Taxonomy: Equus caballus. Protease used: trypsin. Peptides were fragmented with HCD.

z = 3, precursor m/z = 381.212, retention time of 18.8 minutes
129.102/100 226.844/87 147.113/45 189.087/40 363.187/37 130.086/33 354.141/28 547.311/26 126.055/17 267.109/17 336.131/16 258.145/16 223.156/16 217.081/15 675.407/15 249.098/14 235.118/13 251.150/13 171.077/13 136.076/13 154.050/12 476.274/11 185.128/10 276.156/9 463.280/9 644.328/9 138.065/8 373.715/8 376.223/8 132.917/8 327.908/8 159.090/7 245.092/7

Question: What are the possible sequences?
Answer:
  SEHLKALSEK, 99%

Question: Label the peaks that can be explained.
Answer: 147.113 y1, 276.156 y2, 363.187 y3, 476.274 y4, 547.311 y5, 675.407 y6, 463.280 y8 2+, 217.081 b2, 354.141 b3, 129.102 y1-H2O, 130.086 y1-NH3, 258.145 y2-H2O, 336.131 b3-H2O, 189.087 a2, 185.128 internal-AL, 223.156 internal-HL-CO, 249.098 internal-EH-H2O, 251.150 internal-HL, 267.109 internal-EH

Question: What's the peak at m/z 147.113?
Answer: m/z 147.113 is labelled y1, which refers to the last residue (K), charge 1+.